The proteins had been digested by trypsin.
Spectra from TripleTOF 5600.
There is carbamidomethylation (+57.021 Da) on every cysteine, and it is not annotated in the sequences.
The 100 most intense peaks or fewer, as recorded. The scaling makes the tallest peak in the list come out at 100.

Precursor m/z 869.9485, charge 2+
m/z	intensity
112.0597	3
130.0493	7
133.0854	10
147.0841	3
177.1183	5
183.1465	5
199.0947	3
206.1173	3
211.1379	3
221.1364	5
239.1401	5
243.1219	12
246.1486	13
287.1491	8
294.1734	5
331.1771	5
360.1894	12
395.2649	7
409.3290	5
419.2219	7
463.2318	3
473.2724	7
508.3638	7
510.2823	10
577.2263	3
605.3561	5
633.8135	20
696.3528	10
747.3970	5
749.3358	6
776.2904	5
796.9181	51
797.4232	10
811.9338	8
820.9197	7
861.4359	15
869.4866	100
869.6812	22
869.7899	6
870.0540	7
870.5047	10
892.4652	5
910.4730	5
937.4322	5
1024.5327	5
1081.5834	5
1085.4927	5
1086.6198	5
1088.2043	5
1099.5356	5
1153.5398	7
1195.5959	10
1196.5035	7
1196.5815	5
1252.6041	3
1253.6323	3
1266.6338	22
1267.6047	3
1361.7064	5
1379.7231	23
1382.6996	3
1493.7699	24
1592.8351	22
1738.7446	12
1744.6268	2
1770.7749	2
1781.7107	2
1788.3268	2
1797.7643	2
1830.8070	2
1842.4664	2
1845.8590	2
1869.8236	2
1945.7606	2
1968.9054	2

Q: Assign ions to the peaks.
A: y2 at 246.1486; y3 at 360.1894; y4 at 473.2724; b9 at 910.4730; b11 at 1024.5327; b13 at 1195.5959; b14 at 1266.6338; b15 at 1379.7231; b16 at 1493.7699; b17 at 1592.8351; y1-NH3 at 130.0493; b6-H2O at 605.3561; b9-H2O at 892.4652; b15-H2O at 1361.7064; a2 at 183.1465; p-NH3(2+) at 861.4359; PIIA internal at 395.2649; b13 iso1 at 1196.5815

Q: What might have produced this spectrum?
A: IPIIADADTGGGNALNVQ
Confidence: 0.98

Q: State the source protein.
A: At1g21440 (At1g21440, Q501F7), residues 114 to 131; it is shared, with other genes numbering 1.

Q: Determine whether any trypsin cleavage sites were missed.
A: No missed cleavages.

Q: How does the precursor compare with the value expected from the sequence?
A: The theoretical m/z is 869.9521, which gives an error of -4.2 ppm.

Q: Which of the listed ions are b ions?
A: b9, b11, b13, b14, b15, b16 and b17.